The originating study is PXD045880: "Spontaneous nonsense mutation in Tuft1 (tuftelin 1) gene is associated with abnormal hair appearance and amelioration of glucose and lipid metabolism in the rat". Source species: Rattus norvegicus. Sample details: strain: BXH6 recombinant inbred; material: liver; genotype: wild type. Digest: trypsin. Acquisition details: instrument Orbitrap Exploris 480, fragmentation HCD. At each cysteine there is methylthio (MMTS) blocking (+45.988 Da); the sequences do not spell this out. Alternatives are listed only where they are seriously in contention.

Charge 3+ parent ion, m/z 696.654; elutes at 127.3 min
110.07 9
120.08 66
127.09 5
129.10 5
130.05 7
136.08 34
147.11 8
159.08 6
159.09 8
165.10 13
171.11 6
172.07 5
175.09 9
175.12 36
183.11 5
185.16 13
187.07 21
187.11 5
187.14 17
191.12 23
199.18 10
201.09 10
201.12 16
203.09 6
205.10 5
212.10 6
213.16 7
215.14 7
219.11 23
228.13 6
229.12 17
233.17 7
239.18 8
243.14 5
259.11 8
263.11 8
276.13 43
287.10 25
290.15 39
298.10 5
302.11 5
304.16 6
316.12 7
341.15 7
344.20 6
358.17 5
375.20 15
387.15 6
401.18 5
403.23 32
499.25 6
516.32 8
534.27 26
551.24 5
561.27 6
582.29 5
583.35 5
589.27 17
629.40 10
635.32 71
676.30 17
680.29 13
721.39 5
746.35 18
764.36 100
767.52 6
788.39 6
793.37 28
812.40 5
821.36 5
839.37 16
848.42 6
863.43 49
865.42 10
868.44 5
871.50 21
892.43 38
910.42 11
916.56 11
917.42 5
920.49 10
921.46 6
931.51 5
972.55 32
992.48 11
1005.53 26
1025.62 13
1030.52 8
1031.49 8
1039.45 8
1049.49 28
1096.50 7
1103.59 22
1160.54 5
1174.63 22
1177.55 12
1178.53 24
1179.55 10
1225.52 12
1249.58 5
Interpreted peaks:
| m/z | ion |
|---|---|
| 175.12 | y1 |
| 290.15 | y2 |
| 403.23 | y3 |
| 534.27 | y4 |
| 635.32 | y5 |
| 764.36 | y6 |
| 863.43 | y7 |
| 992.48 | y8 |
| 1049.49 | y9 |
| 1178.53 | y10 |
| 1249.58 | y11 |
| 276.13 | b2 |
| 375.20 | b3 |
| 676.30 | b5 |
| 839.37 | b6 |
| 910.42 | b7 |
| 1039.45 | b8 |
| 1225.52 | b10 |
| 746.35 | y6-H2O |
| 1031.49 | y9-H2O |
| 259.11 | b2-NH3 |
| 358.17 | b3-NH3 |
| 821.36 | b6-H2O |
| 159.08 | int. EG-CO |
| 187.07 | int. EG |
| 201.09 | int. AE |
| 201.12 | int. EV-CO |
| 228.13 | int. QV |
| 229.12 | int. EV |
| 298.10 | int. EGE-H2O |
| 302.11 | int. WD |
| 316.12 | int. EGE |
| 387.15 | int. AEGE |
| 401.18 | int. VWD |
| 120.08 | imm(F) |
| 136.08 | imm(Y) |
| 159.09 | imm(W) |
What it could be:
1) FQVWDYAEGEVETMLDR (0.99)
Modified residues: none | Explained intensity: 55% | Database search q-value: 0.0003 | Protein match: 5-hydroxymethyl-dUMP N-hydrolase (Dnph1, O35820)